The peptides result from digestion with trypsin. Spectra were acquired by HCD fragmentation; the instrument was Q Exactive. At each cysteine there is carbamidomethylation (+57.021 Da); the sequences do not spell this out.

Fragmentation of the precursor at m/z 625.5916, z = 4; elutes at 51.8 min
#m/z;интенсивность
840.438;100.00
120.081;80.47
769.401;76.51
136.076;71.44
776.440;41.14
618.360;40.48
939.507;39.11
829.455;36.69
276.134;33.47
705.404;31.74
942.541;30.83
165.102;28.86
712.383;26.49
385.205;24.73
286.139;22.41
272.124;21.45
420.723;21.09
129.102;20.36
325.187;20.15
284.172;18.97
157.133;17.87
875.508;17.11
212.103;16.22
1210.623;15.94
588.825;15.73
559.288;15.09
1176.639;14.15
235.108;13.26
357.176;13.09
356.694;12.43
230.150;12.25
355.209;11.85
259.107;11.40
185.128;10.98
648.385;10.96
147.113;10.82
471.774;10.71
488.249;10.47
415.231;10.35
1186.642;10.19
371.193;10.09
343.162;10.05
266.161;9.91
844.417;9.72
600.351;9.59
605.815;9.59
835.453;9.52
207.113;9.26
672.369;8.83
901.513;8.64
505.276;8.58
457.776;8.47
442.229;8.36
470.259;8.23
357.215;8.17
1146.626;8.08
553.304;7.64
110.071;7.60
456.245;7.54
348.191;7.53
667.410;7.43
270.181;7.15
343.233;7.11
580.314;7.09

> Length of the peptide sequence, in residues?
A total of 23 residues.

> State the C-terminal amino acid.
K, that is, lysine.

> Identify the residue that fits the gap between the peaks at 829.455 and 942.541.
With a residue mass of 113.084, leucine or isoleucine (L/I) matches the gap of 113.086.

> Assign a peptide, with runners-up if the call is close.
1) FQTKIPNIYAIGDVVAGPM[Oxidation]LAHK (prob. 0.99)

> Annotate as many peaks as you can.
840.438 y_8; 120.081 Imm-F; 769.401 y_7; 136.076 Imm-Y; 776.440 y_8-CH4SO; 618.360 b_5; 939.507 y_9; 829.455 b_7; 276.134 b_2; 705.404 y_7-CH4SO; 942.541 b_8; 712.383 y_6; 385.205 y_7^2; 286.139 IGD internal; 272.124 GDV internal; 420.723 y_8^2; 129.102 y_1-H2O; 325.187 IPN internal; 284.172 y_2; 157.133 AI-CO internal; 875.508 y_9-CH4SO; 212.103 PN internal; 1210.623 y_12; 588.825 b_10^2; 559.288 PNIYA internal; 1176.639 b_10; 235.108 YA internal; 357.176 AIGD internal; 356.694 y_6^2; 230.150 TK internal; 355.209 y_3; 259.107 b_2-NH3; 185.128 AI internal; 648.385 y_6-CH4SO; 147.113 y_1; 471.774 b_8^2; 488.249 b_4-NH3; 415.231 b_7^2; 371.193 GDVV internal; 266.161 y_2-H2O; 600.351 b_5-H2O; 605.815 y_12^2; 207.113 YA-CO internal; 672.369 PNIYAI internal; 505.276 b_4; 470.259 y_9^2; 1146.626 y_12-CH4SO; 553.304 b_9^2; 110.071 Imm-H; 348.191 IYA internal; 270.181 VVA internal; 343.233 TKI internal; 580.314 b_10-NH3^2

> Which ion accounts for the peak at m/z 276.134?
m/z 276.134 = b_2; the first 2 residues (FQ), charge 1+.

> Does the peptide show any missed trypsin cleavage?
1, on the C-terminal side of K4.

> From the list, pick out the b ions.
b2, b4, b5, b7, b8, b9 and b10.